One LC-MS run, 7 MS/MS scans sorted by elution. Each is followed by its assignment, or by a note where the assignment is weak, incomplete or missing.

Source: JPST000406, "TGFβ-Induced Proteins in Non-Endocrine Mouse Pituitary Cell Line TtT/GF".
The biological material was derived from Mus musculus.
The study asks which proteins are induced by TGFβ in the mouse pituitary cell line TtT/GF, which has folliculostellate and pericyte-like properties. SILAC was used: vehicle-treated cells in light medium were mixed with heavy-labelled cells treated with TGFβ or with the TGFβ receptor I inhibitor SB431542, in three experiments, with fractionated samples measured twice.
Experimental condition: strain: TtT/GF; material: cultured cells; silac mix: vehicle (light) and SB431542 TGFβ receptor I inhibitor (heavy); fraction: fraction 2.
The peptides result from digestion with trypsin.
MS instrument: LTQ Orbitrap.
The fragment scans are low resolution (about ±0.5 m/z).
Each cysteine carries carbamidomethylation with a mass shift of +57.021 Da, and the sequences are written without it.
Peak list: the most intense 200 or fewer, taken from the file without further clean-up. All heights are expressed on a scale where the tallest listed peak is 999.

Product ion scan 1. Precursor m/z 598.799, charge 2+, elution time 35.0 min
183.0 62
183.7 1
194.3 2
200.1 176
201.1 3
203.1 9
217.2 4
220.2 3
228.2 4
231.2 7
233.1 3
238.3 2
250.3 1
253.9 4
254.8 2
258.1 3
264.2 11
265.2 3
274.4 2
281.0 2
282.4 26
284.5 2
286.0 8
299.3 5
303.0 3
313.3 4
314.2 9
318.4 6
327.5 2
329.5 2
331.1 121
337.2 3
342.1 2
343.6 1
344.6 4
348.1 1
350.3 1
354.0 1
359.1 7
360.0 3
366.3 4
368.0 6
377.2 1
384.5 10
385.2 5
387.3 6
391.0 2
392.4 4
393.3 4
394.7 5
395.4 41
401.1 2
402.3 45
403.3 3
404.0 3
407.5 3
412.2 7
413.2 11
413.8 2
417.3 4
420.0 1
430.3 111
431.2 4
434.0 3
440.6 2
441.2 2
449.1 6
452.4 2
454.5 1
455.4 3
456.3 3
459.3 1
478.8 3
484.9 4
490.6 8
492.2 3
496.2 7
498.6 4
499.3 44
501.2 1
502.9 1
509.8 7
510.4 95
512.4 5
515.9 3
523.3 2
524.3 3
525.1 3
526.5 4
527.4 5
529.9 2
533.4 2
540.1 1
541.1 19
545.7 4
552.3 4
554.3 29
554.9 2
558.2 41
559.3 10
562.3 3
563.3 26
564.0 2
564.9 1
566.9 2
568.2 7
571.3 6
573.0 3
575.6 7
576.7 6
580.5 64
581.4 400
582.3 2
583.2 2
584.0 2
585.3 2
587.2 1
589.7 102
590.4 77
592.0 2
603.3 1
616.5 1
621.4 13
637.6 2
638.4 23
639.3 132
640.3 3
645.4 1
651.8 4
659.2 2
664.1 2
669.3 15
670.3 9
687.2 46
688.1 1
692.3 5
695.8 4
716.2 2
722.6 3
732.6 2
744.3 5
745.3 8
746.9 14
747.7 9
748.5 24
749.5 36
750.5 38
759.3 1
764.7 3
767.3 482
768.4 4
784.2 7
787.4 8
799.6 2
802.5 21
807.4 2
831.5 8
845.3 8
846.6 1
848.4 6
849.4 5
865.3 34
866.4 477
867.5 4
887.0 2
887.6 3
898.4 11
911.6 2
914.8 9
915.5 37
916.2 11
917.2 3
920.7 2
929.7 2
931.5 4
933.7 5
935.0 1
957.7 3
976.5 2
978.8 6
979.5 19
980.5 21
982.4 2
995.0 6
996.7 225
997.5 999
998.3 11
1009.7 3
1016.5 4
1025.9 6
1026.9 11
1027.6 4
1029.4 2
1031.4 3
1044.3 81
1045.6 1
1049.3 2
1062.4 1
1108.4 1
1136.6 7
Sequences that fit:
#1 AQMVQEDLEK(+6.02), probability 99%
Theoretical neutral mass: 1195.5850 Da | Share of listed intensity explained: 69%
Annotation: 282.4 y2 +EK(+6.02), 395.4 y3 +L, 510.4 y4 +D, 639.3 y5 +E, 767.3 y6 +Q, 866.4 y7 +V, 997.5 y8 +M, 499.3 y8^2, 563.3 y9^2 +Q, 200.1 b2 +AQ, 331.1 b3 +M, 430.3 b4 +V, 558.2 b5 +Q, 687.2 b6 +E, 802.5 b7 +D, 915.5 b8 +L, 1044.3 b9 +E, 749.5 y6-H2O, 750.5 y6-NH3, 980.5 y8-NH3, 554.3 y9-H2O^2, 183.0 b2-NH3, 402.3 a4, 589.7 prec-H2O^2, 431.2 b4 13C, 559.3 b5 13C, 640.3 y5 13C, 688.1 b6 13C, 768.4 y6 13C, 867.5 y7 13C, 998.3 y8 13C

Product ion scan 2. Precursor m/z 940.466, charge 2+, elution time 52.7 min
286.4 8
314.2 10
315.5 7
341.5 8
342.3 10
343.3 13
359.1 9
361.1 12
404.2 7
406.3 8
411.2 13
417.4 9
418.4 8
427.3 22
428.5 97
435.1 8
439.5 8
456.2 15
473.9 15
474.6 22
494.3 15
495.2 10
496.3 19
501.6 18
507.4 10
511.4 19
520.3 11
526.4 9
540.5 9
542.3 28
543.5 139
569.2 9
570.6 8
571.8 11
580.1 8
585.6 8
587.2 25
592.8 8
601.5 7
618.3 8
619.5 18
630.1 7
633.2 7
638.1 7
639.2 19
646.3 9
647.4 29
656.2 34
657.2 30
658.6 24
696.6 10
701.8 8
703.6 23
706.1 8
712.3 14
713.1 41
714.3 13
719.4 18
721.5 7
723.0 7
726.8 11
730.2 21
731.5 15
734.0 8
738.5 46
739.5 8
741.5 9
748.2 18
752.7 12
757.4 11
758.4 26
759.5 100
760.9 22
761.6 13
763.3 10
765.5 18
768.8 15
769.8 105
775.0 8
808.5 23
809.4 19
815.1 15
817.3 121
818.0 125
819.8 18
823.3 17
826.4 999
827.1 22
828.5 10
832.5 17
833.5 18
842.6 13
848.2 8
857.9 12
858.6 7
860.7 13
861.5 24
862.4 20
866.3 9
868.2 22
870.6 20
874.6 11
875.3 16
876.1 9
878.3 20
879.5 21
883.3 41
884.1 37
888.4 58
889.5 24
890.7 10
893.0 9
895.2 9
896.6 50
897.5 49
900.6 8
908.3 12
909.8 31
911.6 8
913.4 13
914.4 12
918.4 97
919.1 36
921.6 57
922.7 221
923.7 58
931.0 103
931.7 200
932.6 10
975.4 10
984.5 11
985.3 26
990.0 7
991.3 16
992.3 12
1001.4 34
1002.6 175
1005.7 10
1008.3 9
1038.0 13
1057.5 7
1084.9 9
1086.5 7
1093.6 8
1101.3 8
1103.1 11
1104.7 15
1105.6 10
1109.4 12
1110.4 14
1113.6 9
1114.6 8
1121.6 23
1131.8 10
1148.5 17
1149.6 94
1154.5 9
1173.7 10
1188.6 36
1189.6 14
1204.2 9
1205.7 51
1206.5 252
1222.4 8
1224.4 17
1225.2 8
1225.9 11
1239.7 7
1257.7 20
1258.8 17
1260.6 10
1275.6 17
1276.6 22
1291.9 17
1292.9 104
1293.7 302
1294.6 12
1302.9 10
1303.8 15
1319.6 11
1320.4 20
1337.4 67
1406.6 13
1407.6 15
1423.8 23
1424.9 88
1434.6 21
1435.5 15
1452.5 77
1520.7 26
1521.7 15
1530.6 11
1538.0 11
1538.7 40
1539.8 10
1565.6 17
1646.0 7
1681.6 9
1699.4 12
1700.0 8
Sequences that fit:
#1 IDINMSGFNETDDLK(+6.02)R(+6.02), probability 99%
Theoretical neutral mass: 1878.9184 Da | Share of listed intensity explained: 52%
Annotation: 428.5 y3 +LK(+6.02)R(+6.02), 543.5 y4 +D, 658.6 y5 +D, 759.5 y6 +T, 888.4 y7 +E, 1002.6 y8 +N, 1149.6 y9 +F, 1206.5 y10 +G, 1293.7 y11 +S, 647.4 y11^2, 1424.9 y12 +M, 1538.7 y13 +N, 769.8 y13^2, 826.4 y14^2 +I, 587.2 b5, 878.3 b8 +SGF, 1121.6 b10 +NE, 1337.4 b12 +TD, 1452.5 b13 +D, 1188.6 y10-H2O, 1276.6 y11-NH3, 1520.7 y13-H2O, 817.3 y14-H2O^2, 656.2 b6-H2O, 861.5 b8-NH3, 1205.7 b11-NH3, 1434.6 b13-H2O, 931.7 prec-H2O^2, 889.5 y7 13C, 1189.6 y10-H2O 13C, 1294.6 y11 13C, 1435.5 b13-H2O 13C, 1521.7 y13-H2O 13C, 1539.8 y13 13C

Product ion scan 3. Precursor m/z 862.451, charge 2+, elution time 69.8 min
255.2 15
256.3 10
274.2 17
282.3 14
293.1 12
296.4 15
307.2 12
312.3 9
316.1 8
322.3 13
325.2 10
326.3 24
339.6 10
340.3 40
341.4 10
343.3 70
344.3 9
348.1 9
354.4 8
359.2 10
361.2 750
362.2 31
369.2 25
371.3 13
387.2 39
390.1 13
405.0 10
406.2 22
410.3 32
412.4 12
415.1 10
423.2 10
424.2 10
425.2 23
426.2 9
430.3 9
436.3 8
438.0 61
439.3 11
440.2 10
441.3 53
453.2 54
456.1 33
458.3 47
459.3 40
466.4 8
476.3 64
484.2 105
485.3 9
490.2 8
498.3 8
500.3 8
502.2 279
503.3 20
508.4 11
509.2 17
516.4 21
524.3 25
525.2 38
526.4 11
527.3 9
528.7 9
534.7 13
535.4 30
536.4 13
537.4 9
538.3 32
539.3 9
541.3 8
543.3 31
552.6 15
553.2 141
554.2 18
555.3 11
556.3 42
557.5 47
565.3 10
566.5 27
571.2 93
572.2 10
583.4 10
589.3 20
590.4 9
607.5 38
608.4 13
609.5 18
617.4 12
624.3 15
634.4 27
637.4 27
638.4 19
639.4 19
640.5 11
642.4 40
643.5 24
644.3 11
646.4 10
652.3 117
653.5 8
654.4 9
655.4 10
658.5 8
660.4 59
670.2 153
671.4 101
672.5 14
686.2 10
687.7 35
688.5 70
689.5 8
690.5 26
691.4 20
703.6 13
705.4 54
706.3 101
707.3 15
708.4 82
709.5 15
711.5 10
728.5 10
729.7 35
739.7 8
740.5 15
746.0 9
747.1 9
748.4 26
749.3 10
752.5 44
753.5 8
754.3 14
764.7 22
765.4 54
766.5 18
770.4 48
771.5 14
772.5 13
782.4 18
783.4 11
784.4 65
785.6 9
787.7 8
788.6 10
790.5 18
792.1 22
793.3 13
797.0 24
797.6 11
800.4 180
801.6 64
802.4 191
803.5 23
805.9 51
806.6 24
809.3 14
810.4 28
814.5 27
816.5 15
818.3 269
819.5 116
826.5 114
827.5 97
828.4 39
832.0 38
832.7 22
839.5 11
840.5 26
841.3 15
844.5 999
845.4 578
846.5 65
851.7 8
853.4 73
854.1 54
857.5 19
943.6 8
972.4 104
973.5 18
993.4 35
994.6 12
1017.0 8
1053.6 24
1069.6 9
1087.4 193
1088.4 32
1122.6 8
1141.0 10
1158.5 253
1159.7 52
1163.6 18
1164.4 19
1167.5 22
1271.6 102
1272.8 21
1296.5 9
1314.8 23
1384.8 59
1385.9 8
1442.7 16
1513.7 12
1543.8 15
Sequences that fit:
#1 IPELLADDSVNFQTR(+6.02), probability 99%
Theoretical neutral mass: 1722.8884 Da | Share of listed intensity explained: 16%
Annotation: 410.3 y3 +QTR(+6.02), 770.4 y6 +VNF, 972.4 y8 +DS, 1087.4 y9 +D, 1158.5 y10 +A, 1271.6 y11 +L, 1384.8 y12 +L, 805.9 y14^2 +PE, 340.3 b3 +IPE, 453.2 b4 +L, 637.4 b6 +LA, 1053.6 b10, 1167.5 b11 +N, 1314.8 b12 +F, 840.5 y7-NH3, 425.2 a4, 538.3 a5, 571.2 y10-H2O^2 or y10-NH3^2, 853.4 prec-H2O^2, 771.5 y6 13C, 973.5 y8 13C, 1088.4 y9 13C, 1159.7 y10 13C, 1385.9 y12 13C

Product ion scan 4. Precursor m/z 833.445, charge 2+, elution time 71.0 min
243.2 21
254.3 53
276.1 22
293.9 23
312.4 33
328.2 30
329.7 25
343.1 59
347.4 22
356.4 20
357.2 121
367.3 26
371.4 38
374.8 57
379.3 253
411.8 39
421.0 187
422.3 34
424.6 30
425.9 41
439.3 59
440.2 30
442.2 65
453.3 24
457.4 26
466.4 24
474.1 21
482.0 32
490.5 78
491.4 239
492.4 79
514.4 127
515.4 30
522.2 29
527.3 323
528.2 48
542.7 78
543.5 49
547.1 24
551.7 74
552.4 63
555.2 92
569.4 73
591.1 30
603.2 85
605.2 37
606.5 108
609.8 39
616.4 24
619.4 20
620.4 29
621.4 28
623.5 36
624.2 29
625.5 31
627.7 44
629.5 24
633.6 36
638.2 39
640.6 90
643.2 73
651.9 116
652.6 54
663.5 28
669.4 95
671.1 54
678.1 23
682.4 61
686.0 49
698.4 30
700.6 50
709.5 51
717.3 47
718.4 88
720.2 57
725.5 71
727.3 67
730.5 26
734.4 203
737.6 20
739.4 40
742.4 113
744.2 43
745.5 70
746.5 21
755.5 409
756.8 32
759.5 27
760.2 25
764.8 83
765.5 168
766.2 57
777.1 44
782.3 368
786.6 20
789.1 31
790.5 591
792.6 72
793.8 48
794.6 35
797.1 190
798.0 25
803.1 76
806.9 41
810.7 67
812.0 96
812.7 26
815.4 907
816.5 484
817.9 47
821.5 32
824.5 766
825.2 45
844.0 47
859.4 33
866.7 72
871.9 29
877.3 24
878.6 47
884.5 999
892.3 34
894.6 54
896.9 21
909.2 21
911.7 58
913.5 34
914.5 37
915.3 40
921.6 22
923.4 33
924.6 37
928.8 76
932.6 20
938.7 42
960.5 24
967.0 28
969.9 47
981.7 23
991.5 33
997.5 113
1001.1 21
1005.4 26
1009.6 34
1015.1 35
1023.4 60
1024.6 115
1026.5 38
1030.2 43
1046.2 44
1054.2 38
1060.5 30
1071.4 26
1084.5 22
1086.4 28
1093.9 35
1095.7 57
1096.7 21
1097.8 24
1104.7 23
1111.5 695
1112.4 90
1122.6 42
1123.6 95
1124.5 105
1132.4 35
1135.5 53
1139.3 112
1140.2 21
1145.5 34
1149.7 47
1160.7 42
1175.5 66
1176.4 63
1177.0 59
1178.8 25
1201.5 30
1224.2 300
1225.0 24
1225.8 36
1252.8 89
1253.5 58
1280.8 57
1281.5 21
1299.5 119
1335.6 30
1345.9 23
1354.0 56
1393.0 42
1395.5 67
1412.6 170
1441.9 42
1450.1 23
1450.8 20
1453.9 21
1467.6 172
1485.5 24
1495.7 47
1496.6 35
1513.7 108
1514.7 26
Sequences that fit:
#1 VVNEINIEDLCLTK(+6.02), probability 99%
Theoretical neutral mass: 1664.8751 Da | Share of listed intensity explained: 35%
Annotation: 367.3 y3 +LTK(+6.02), 527.3 y4 +C, 755.5 y6 +DL, 884.5 y7 +E, 997.5 y8 +I, 1111.5 y9 +N, 1224.2 y10 +I, 1467.6 y12 +NE, 734.4 y12^2, 442.2 b4, 555.2 b5 +I, 669.4 b6 +N, 782.3 b7 +I, 1026.5 b9 +ED, 1139.3 b10 +L, 1299.5 b11 +C, 1412.6 b12 +L, 1513.7 b13 +T, 765.5 b7-NH3, 1495.7 b13-H2O, 824.5 prec-H2O^2, 528.2 y4 13C, 1112.4 y9 13C, 1140.2 b10 13C, 1514.7 b13 13C

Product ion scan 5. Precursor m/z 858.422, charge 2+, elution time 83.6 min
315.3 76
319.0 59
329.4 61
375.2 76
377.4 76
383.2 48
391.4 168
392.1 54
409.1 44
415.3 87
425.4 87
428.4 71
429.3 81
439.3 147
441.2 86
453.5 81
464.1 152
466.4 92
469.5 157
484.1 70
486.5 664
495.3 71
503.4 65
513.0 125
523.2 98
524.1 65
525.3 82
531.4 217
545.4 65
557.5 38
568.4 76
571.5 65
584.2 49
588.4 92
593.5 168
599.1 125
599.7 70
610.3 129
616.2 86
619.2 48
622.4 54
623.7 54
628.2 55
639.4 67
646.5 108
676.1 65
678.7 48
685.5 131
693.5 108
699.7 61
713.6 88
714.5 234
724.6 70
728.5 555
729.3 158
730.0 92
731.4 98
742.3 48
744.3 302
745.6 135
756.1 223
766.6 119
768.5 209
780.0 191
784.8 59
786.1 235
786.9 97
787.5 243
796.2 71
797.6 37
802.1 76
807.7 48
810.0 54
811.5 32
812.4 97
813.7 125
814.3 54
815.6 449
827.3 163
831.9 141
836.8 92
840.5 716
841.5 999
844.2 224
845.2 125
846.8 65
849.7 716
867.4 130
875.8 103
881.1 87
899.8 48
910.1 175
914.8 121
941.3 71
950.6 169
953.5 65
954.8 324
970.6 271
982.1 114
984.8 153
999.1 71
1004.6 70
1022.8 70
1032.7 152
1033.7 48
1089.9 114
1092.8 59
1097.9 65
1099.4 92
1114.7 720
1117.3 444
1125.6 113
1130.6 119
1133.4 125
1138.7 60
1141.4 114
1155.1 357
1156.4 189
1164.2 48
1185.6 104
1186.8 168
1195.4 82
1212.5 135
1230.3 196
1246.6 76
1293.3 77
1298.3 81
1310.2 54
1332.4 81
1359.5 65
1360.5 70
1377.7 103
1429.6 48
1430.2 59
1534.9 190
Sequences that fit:
#1 GAGTDEACLIEIFASR(+6.02), probability 99%
Theoretical neutral mass: 1714.8292 Da | Share of listed intensity explained: 31%
Annotation: 486.5 y4, 728.5 y6 +EI, 841.5 y7 +I, 954.8 y8 +L, 1114.7 y9 +C, 1185.6 y10 +A, 593.5 y10^2, 531.4 b6, 1117.3 b11, 1377.7 b13 +IF, 584.2 b7-H2O, 744.3 b8-H2O, 970.6 b10-H2O, 503.4 a6, 849.7 prec-H2O^2, 729.3 y6 13C

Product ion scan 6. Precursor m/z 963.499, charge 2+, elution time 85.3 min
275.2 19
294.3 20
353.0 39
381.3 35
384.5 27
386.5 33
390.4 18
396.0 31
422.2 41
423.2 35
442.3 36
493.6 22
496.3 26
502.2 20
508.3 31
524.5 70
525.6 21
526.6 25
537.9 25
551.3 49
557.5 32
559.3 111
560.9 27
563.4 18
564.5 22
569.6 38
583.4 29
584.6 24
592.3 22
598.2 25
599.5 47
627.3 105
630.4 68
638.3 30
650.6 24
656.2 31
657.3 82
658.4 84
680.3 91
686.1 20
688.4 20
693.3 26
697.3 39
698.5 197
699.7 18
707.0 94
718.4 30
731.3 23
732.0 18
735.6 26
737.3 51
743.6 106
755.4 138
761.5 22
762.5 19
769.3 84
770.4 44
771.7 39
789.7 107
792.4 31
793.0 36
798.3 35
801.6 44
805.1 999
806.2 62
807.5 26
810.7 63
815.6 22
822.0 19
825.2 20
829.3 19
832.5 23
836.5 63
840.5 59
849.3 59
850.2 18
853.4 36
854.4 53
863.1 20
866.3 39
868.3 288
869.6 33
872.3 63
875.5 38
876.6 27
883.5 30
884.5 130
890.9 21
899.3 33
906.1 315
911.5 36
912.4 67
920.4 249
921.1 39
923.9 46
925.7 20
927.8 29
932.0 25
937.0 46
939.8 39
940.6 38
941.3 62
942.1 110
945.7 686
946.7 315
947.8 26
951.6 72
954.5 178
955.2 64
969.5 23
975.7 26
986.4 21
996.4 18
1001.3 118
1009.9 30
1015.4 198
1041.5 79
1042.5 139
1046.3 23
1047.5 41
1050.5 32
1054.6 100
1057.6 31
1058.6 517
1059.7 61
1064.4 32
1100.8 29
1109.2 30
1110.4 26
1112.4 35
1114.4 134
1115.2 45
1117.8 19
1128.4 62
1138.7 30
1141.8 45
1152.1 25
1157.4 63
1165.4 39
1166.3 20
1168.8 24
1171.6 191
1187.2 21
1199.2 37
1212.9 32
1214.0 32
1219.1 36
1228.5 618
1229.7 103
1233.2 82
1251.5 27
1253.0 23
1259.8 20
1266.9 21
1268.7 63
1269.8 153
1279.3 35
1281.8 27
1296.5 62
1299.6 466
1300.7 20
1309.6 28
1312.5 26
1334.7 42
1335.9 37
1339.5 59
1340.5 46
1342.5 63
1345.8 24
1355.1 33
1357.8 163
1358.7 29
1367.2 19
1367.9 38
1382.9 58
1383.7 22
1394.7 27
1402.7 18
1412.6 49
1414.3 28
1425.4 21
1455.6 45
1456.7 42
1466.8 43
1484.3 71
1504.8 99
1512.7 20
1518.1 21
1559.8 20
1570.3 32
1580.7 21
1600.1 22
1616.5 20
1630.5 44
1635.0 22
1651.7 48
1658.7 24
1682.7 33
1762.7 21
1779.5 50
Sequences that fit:
#1 ELVQVQTLMDNMTLER(+6.02), probability 80%
Annotation: 769.3 y6, 884.5 y7 +D, 1015.4 y8 +M, 1357.8 y11 +QTL, 697.3 b6, 911.5 b8 +TL, 1042.5 b9 +M, 1402.7 b12 +DNM, 551.3 b5-H2O, 680.3 b6-NH3, 442.3 a4, 954.5 prec-H2O^2, 1358.7 y11 13C

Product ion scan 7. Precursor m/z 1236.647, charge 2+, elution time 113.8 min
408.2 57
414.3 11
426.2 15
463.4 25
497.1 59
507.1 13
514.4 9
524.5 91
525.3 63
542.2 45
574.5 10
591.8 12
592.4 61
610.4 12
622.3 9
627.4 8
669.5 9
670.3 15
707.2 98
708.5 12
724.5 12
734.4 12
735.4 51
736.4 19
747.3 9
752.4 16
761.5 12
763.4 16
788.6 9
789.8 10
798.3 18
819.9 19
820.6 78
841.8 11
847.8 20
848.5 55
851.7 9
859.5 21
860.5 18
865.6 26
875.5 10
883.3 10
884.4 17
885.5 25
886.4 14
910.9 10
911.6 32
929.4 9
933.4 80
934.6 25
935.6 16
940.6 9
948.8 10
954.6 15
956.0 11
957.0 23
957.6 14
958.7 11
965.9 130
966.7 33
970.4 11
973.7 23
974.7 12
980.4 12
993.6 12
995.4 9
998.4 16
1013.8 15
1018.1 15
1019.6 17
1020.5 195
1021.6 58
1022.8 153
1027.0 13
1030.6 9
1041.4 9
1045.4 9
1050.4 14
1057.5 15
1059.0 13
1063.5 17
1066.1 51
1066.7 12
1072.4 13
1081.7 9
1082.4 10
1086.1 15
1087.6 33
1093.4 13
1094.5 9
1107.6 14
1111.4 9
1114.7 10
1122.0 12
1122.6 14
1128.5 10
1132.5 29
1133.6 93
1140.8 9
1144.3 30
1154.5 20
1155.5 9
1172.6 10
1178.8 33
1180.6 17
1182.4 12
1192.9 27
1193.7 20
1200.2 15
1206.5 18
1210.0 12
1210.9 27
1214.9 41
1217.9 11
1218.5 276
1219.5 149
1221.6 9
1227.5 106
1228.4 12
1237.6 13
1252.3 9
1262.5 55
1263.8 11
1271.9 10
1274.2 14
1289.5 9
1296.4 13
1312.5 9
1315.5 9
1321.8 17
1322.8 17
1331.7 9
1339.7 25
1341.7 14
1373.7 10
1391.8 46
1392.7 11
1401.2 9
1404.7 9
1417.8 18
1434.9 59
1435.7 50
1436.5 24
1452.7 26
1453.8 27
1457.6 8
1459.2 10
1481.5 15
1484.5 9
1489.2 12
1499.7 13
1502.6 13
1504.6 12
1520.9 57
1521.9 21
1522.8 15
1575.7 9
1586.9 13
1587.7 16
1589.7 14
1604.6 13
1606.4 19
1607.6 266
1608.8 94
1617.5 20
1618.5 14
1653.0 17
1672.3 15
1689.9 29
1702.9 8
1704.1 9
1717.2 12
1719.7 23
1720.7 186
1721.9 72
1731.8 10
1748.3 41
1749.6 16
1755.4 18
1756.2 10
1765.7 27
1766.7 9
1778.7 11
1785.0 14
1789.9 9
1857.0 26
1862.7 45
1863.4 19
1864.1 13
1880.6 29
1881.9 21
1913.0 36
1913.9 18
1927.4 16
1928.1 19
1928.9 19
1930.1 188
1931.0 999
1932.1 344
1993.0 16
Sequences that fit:
#1 QGLSGVPILSEEELSLLDEFYK(+6.02), probability 99%
Theoretical neutral mass: 2471.2779 Da | Share of listed intensity explained: 51%
Annotation: 463.4 y3 +FYK(+6.02), 592.4 y4 +E, 707.2 y5 +D, 820.6 y6 +L, 933.4 y7 +L, 1020.5 y8 +S, 1133.6 y9 +L, 1262.5 y10 +E, 1391.8 y11 +E, 1520.9 y12 +E, 1607.6 y13 +S, 1720.7 y14 +L, 1931.0 y16 +PI, 965.9 y16^2, 1087.6 y19^2 +SGV, 1144.3 y20^2 +L, 542.2 b6, 865.6 b9 +PIL, 1339.7 b13, 1452.7 b14 +L, 1913.0 y16-H2O, 525.3 b6-NH3, 735.4 b8-NH3, 848.5 b9-NH3, 1227.5 prec-H2O^2, 736.4 b8-NH3 13C, 1021.6 y8 13C, 1392.7 y11 13C, 1453.8 b14 13C, 1521.9 y12 13C, 1608.8 y13 13C, 1721.9 y14 13C, 1913.9 y16-H2O 13C, 1932.1 y16 13C